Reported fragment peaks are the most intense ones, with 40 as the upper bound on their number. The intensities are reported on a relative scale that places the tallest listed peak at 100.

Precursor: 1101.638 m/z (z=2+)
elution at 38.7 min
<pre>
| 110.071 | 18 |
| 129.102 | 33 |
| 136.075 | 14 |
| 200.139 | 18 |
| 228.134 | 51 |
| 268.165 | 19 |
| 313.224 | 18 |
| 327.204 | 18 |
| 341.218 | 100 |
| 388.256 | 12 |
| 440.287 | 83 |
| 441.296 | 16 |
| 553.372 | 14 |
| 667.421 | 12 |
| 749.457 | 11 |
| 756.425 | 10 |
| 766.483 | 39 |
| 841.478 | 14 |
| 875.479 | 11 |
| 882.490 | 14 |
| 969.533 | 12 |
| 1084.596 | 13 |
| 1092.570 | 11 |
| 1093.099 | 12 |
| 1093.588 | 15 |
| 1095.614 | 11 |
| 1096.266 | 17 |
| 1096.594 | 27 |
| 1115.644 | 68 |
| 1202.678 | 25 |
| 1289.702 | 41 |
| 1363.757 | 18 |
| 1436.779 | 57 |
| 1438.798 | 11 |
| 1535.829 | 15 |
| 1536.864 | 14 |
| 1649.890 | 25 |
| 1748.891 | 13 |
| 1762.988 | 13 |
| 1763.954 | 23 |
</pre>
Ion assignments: 388.256 = y3 | 1115.644 = y11 | 1202.678 = y12 | 1289.702 = y13 | 1436.779 = y14 | 1649.890 = y16 | 1762.988 = y17 | 228.134 = b2 | 341.218 = b3 | 440.287 = b4 | 553.372 = b5 | 667.421 = b6 | 766.483 = b7 | 129.102 = y1-H2O | 749.457 = b7-NH3 | 200.139 = a2 | 313.224 = a3 | 327.204 = int(VIN)
Best hit: NLLVINVFSSPGSGKTSLLQK
ID confidence: 0.90
Alternatives: -
Elemental formula: C99H168N26O30
Theoretical neutral mass: 2201.2420 Da
Bonds covered: 10 of 20
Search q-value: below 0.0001
Protein match: Hydrogenase accessory protein HypB (Amuc_1398, B2UKU9)
Position in protein: 45-65
Residues the ladder does not order: N1-L2, P11-L18, L19-K21

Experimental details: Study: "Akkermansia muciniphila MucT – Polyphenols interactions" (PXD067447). Biological source: Akkermansia muciniphila ATCC BAA-835. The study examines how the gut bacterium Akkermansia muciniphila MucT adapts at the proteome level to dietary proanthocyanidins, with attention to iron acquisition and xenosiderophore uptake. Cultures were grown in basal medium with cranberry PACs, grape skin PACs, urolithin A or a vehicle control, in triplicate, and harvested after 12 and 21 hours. The sample: strain: MucT (ATCC BAA-835); material: cells; medium: basal medium; treatment: vehicle control; time: 12 h. Protease used: trypsin. Acquired on Orbitrap Exploris 480 with HCD.